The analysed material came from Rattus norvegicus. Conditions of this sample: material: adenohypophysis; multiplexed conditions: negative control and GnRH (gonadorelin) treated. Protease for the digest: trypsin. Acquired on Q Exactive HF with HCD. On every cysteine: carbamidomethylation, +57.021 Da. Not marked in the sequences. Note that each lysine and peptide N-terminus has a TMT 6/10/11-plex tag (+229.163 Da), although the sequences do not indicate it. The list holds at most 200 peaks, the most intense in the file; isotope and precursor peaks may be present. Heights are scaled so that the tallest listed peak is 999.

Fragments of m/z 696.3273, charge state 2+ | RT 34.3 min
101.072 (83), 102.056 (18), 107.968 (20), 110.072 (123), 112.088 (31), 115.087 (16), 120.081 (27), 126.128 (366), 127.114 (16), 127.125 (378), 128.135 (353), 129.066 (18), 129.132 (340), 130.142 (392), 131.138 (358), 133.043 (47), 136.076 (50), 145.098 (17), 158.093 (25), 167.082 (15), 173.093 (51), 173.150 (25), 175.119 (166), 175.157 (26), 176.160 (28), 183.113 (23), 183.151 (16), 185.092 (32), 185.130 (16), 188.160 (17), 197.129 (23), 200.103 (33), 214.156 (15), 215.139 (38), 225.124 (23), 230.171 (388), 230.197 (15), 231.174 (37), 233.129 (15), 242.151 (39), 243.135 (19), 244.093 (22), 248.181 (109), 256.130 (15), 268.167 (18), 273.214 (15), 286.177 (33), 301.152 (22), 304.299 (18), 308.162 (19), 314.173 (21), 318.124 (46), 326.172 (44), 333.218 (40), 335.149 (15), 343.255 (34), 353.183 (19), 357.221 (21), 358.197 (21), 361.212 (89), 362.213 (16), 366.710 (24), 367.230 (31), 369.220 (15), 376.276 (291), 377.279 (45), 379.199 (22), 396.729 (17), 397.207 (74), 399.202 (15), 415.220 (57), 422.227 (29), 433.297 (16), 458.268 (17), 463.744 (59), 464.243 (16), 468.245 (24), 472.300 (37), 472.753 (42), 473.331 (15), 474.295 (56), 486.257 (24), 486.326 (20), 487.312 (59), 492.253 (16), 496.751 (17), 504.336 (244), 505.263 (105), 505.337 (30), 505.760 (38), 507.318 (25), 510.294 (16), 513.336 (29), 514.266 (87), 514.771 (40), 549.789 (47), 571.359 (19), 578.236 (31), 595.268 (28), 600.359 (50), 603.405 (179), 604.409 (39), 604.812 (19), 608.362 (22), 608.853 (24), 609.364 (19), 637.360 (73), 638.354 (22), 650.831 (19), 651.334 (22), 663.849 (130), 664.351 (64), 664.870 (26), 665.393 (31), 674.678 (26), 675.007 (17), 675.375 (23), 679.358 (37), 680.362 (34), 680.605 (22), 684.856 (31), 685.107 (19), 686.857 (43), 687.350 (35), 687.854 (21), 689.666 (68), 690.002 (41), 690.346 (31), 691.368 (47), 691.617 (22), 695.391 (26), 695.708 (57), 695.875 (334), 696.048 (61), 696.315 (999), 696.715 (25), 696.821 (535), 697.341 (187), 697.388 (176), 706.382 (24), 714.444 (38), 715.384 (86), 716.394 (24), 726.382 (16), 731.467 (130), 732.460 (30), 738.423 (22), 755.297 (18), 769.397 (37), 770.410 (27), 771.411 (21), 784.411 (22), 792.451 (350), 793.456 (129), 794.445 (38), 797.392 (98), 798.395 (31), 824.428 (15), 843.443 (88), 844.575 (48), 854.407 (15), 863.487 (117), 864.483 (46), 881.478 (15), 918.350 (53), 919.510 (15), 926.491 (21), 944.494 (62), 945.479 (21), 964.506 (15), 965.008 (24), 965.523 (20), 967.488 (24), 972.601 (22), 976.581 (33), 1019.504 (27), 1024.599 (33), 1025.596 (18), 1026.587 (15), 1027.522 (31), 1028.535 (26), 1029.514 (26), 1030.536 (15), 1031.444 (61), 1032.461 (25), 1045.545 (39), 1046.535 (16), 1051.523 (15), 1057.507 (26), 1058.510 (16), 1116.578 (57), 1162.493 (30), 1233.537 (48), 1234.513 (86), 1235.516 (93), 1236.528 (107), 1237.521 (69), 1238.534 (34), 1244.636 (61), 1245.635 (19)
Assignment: MLYCPYCR [good, 90%]
PTMs: only the fixed ones | Precursor mass error: +0.1 ppm | Bond coverage: 6 of 7 | Source protein: Glypican 6 (Gpc6, A0ABK0M181) | Neutral mass: 1390.640 Da | Stretches of unproven order: P5-Y6
Fragment assignments: [(112.09, "imm. R-17"), (126.13, "reporter ion"), (127.13, "reporter ion"), (128.14, "reporter ion"), (129.13, "reporter ion"), (130.14, "reporter ion"), (131.14, "reporter ion"), (133.04, "imm. C(cam)"), (136.08, "imm. Y"), (158.09, "y1-17"), (175.12, "y1"), (230.17, "cleaved tag"), (231.17, "cleaved tag isotope"), (318.12, "y2-17"), (333.22, "a1"), (335.15, "y2"), (361.21, "b1"), (362.21, "b1 isotope"), (474.30, "b2"), (578.24, "y4-17"), (595.27, "y4"), (637.36, "b3"), (755.30, "y5"), (769.40, "a4"), (797.39, "b4"), (798.40, "b4 isotope"), (1029.51, "a6"), (1031.44, "y7"), (1057.51, "b6"), (1058.51, "b6 isotope")]
Looks chimeric with: LEQDQTTAQLQVQK (3+), giving y1 376.28, b2 472.30, y2 504.34, b3 600.36, y3 603.41, b4 715.38, y4 731.47, b5 843.44, b6 944.49, y6 972.60, b7 1045.55, b8 1116.58, b9 1244.64